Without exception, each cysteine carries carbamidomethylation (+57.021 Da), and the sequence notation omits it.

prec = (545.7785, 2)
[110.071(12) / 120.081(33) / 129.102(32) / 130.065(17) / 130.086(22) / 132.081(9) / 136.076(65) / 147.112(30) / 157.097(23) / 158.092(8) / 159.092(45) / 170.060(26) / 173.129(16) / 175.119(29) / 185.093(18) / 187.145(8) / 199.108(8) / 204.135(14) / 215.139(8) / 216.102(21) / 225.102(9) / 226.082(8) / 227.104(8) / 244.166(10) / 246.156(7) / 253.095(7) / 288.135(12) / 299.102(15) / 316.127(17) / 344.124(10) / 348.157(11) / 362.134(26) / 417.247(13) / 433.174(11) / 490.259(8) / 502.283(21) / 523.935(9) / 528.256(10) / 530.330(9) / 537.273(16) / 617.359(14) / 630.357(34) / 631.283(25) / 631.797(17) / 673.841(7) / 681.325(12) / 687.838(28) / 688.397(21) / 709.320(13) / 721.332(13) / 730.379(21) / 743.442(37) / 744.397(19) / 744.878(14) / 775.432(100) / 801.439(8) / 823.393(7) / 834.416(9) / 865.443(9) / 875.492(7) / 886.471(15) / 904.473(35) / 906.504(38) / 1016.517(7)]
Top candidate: WESASLLER - 0.99
Precursor mass error: -2.8 ppm | Explained intensity: 28% | Observed mass: 1089.542 Da | Order not fixed by the main ion series: L7-E8
What each peak is: 175.119 = y1, 417.247 = y3, 530.330 = y4, 617.359 = y5, 688.397 = y6, 775.432 = y7, 904.473 = y8, 316.127 = b2, 158.092 = y1-17, 886.471 = y8-18, 288.135 = a2, 537.273 = precursor-17(2+), 159.092 = imm(W)

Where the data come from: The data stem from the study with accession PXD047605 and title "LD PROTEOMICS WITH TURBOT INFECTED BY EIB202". The sample is from Scophthalmus maximus. Sample details: material: liver lipid droplets; time: 48 hours post-injection; treatment: PBS injection (control). The proteins underwent trypsin digestion. Spectra were recorded on Q Exactive HF using HCD fragmentation.